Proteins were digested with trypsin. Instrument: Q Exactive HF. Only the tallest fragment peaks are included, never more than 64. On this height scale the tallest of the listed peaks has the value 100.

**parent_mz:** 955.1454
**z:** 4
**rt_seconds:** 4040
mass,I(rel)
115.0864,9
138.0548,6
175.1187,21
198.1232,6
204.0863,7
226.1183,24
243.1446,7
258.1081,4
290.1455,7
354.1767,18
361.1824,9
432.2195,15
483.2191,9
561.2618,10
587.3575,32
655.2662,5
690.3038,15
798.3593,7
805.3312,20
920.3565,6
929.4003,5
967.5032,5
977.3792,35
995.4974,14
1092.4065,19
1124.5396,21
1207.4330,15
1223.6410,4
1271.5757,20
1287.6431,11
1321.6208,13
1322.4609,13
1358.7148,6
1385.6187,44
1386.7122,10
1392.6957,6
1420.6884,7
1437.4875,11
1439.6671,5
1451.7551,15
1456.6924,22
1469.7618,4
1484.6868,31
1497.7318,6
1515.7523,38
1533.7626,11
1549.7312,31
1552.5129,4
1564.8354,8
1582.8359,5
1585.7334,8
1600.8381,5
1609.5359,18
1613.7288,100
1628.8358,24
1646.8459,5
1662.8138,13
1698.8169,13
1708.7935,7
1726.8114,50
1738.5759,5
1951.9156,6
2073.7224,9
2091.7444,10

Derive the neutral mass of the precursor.
A neutral mass of 3816.552 Da follows from (m/z − 1.00728) × 4.

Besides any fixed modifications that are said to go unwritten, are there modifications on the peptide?
Yes, report a TMTpro tag on the N-terminus, phosphorylation on S3 and oxidation on M9.

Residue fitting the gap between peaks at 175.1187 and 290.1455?
The two peaks differ by 115.0268; this matches aspartate (D), residue mass 115.0269.

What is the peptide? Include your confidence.
#1 (+304.21)-RGS(+79.97)PGGVEM(+15.99)NVELPQQEGDDDDDGDDEEAADR, confident

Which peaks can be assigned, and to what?
ion	m/z
b12	1613.7288
b13	1726.8114
b10	1385.6187
b12-H3PO4	1515.7523
y9	977.3792
b3-H3PO4	587.3575
b11	1484.6868
b12-CH4SO	1549.7312
b13-H3PO4	1628.8358
int PQ	226.1183
a11	1456.6924
y1	175.1187
b8	1124.5396
y7	805.3312
b9	1271.5757
y10	1092.4065
y15	1609.5359
int PQQ	354.1767
y11	1207.4330
y6	690.3038
y4	432.2195
b7	995.4974
b13-CH4SO	1662.8138
y12	1322.4609
a13	1698.8169
b10-CH4SO	1321.6208
y13	1437.4875
b10-H3PO4	1287.6431
b11-H3PO4	1386.7122
y19	2091.7444
y5	561.2618
int PQQE	483.2191
y3	361.1824
y19-H2O	2073.7224
a12	1585.7334
y2	290.1455
b11-CH4SO	1420.6884
b12-H2O++	798.3593
b13-H2O	1708.7935
y8	920.3565
b15	1951.9156
int PQ-CO	198.1232
a7	967.5032
y16	1738.5759
int PQQEGD	655.2662
int QE	258.1081
y14	1552.5129